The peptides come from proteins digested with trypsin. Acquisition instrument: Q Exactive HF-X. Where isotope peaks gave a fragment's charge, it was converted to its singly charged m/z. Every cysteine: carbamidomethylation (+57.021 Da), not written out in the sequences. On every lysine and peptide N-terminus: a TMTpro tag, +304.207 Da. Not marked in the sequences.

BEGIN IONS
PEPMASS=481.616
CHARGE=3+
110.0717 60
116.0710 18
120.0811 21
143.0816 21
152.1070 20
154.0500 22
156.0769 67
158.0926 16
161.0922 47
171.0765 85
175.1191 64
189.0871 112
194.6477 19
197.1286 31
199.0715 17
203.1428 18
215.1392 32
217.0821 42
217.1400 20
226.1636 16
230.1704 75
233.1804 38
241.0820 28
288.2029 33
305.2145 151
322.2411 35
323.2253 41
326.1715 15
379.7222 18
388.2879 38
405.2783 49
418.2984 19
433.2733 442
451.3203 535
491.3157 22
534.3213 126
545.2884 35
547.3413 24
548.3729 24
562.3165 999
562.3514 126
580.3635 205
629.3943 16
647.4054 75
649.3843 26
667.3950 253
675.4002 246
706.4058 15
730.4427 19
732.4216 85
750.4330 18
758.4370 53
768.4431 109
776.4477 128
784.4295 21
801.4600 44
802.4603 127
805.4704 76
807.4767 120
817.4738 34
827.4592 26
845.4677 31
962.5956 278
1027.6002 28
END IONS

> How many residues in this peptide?
Number of residues: 7.

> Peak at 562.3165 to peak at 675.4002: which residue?
The difference is 113.0837, which corresponds to leucine or isoleucine (L/I), residue mass 113.0841.

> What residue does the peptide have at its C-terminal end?
K, that is, lysine.

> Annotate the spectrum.
451.3203,y1 +K
226.1636,y1²⁺
580.3635,y2 +E
667.3950,y3 +S
768.4431,y4 +T
433.2733,b1 +Q
562.3165,b2 +E
675.4002,b3 +L
776.4477,b4 +T
562.3514,y2-H2O
649.3843,y3-H2O
750.4330,y4-H2O
545.2884,b2-NH3
758.4370,b4-H2O
845.4677,b5-H2O
405.2783,a1
534.3213,a2
647.4054,a3
161.0922,int TS-CO
171.0765,int TS-H2O
189.0871,int TS
197.1286,int LT-H2O
199.0715,int SE-H2O
215.1392,int LT
217.0821,int SE
305.2145,intact tag

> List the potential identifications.
QELTSEK [high, 99%]

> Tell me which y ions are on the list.
y1, y2, y3 and y4.

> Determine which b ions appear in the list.
b1, b2, b3 and b4.